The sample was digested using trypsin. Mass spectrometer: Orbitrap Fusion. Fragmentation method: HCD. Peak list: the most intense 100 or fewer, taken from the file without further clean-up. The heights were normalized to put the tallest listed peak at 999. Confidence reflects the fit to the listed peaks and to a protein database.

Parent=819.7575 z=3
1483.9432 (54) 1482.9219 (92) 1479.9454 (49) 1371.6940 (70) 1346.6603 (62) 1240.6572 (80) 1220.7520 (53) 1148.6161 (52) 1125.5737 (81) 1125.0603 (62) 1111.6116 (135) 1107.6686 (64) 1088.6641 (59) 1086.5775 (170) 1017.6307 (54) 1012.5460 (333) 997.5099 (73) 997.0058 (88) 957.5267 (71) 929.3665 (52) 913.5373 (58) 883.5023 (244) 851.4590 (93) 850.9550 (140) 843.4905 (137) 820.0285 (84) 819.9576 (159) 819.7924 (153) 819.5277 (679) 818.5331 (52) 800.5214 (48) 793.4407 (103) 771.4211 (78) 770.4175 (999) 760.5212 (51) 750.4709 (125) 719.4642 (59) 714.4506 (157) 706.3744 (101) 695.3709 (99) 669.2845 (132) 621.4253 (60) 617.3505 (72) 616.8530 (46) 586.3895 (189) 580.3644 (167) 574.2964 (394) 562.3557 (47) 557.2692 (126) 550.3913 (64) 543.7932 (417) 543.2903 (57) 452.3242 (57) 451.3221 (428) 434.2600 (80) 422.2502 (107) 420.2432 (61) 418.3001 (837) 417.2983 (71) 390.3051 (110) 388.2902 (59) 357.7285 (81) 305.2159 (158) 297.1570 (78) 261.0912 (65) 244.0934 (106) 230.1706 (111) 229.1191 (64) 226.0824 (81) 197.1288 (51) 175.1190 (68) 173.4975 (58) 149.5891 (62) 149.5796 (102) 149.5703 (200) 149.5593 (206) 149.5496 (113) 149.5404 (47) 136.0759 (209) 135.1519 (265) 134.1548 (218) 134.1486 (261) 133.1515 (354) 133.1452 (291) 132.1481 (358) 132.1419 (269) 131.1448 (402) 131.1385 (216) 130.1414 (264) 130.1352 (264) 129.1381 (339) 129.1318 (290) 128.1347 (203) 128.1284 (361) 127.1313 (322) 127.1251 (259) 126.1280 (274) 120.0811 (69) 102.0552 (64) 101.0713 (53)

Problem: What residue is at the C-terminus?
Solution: Arginine, i.e. R.

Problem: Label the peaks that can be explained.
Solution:
101.0713,Q immonium
102.0552,E immonium
126.1280,tag reporter
127.1251,tag reporter
127.1313,tag reporter
128.1284,tag reporter
128.1347,tag reporter
129.1318,tag reporter
129.1381,tag reporter
130.1352,tag reporter
130.1414,tag reporter
131.1385,tag reporter
131.1448,tag reporter
132.1419,tag reporter
132.1481,tag reporter
133.1452,tag reporter
133.1515,tag reporter
134.1486,tag reporter
134.1548,tag reporter
135.1519,tag reporter
175.1190,y(1)
197.1288,PV internal
226.0824,EN-H2O internal
229.1191,EV internal
244.0934,EN internal
261.0912,EM internal
297.1570,PAQ internal
305.2159,whole tag
390.3051,a(1)
418.3001,b(1)
557.2692,y(5)-NH3
574.2964,y(5)
586.3895,b(3)
669.2845,PAQENE internal
714.4506,b(4)
770.4175,y(7)
771.4211,y(7) 13C
843.4905,b(5)
883.5023,y(8)
957.5267,b(6)
1012.5460,y(9)
1086.5775,b(7)
1111.6116,y(10)
1240.6572,y(11)
1346.6603,b(9)
1371.6940,y(12)

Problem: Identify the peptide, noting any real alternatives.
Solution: {"[+304.2071]-IPAQENEMEVELPVPTNSR": 0.99}
Likely co-fragmented peptide: [+304.2071]-LLSTVAQAVK[+304.2071] (2+, m/z 819.53): y(1) 451.3221, y(2) 550.3913, y(3) 621.4253, b(4) 719.4642, b(5) 818.5331, b(7) 1017.6307, b(8) 1088.6641, y(8) 1107.6686, y(9) 1220.7520